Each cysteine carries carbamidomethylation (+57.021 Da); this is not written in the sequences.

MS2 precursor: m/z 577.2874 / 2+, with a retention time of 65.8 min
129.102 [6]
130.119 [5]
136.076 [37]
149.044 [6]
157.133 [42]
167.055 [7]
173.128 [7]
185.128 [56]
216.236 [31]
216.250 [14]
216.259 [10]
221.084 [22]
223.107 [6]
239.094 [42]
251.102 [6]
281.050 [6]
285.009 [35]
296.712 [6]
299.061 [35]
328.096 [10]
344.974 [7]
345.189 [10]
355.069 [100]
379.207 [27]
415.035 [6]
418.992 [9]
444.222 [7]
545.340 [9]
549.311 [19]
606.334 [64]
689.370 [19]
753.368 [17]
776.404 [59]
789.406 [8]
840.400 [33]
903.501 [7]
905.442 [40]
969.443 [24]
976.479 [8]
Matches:
1) LAESM[+15.9949]GGIGFR, probability 0.99
Modifications: oxidation on M5 | Molecular formula: C49H80N14O16S | Theoretical neutral mass: 1152.5597 Da | Precursor error: +0.4 ppm | Intensity explained: 47% | Bonds covered: 6 of 10 | Precursor neutral mass: 1152.560 Da | Residues whose order the peaks leave open: L1-A2, G7-I8, G9-R11
Explained peaks:
129.102 [6] ?
130.119 [5] ?
136.076 [37] ?
149.044 [6] ?
157.133 [42] a2
167.055 [7] ?
173.128 [7] ?
185.128 [56] b2
216.236 [31] ?
216.250 [14] ?
216.259 [10] ?
221.084 [22] ?
223.107 [6] ?
239.094 [42] ?
251.102 [6] ?
281.050 [6] ?
285.009 [35] ?
296.712 [6] ?
299.061 [35] ?
328.096 [10] ?
344.974 [7] ?
345.189 [10] ?
355.069 [100] ?
379.207 [27] y3
415.035 [6] ?
418.992 [9] ?
444.222 [7] ?
545.340 [9] ?
549.311 [19] y5
606.334 [64] y6
689.370 [19] y7-CH4SO
753.368 [17] y7
776.404 [59] y8-CH4SO
789.406 [8] ?
840.400 [33] y8
903.501 [7] ?
905.442 [40] y9-CH4SO
969.443 [24] y9
976.479 [8] y10-CH4SO

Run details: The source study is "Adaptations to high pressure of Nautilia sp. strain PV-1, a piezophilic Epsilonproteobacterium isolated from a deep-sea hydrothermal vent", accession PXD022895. Biological source: Nautilia sp. PV-1. The study examines how hydrostatic pressure affects protein expression in a piezophilic, thermophilic, chemolithoautotrophic deep-sea vent bacterium. Cells were grown in a high-pressure continuous culture at high pressure (20 MPa) and low pressure, and in low-pressure batch culture, and compared by label-free spectral-counting proteomics with two biological and two technical replicates. Experimental condition: strain: PV-1; material: cells; genome: NZ_CP026530. Peptides were generated by digestion with trypsin. The spectra were recorded on Q Exactive HF.